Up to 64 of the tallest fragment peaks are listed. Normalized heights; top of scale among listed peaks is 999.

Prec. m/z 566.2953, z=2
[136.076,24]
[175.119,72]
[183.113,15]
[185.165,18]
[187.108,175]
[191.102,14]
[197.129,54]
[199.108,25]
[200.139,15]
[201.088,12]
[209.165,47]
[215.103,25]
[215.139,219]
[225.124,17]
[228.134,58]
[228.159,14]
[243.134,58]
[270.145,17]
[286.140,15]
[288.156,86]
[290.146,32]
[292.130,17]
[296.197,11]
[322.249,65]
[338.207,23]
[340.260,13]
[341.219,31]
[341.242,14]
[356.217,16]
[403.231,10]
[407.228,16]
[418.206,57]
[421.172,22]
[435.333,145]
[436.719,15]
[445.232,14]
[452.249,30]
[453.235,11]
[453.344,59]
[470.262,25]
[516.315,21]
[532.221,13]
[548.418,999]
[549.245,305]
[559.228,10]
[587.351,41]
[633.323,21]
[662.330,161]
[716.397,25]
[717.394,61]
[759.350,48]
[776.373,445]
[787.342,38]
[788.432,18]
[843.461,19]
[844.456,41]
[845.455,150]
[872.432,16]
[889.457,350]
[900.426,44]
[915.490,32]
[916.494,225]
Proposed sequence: EIINIMQDR
Confidence: 99%
Formula: C47H82N14O16S
Precursor error: +0.6 ppm
Matched intensity: 43%
Bonds covered: 7 of 8
Source protein: NADH dehydrogenase [ubiquinone] 1 beta subcomplex subunit 10 (NDUFB10, O96000)
Protein positions: 95-103
Neutral mass: 1130.576 Da
Order not fixed by the main ion series: E1-I2
Annotated peaks:
y1: 175.119
y2: 290.146
y3: 418.206
y4: 549.245
y5: 662.330
y6: 776.373
y7: 889.457
y7^2: 445.232
b2: 243.134
b3: 356.217
b4: 470.262
y4-NH3: 532.221
y6-NH3: 759.350
y7-NH3: 872.432
y7-NH3^2: 436.719
b2-H2O: 225.124
b3-H2O: 338.207
b4-H2O: 452.249
b4-NH3: 453.235
a2: 215.139
IN-CO internal: 200.139
IN internal: 228.134
IIN internal: 341.219
Likely also present: DVAGAEALLDR [z=2] - b2 215.103, b3 286.140, y3 403.231, y4 516.315, y5 587.351, y6 716.397, y8 844.456, y9 915.490

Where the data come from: Sample origin: Homo sapiens. The sample: material: primary tumor tissue (colon); clinical group: colorectal adenocarcinoma; extract: HLA class I peptides (W6/32 immunoprecipitation). A protease was not used on the sample before the peptides were measured. Measurements were performed with Orbitrap Ascend as the instrument.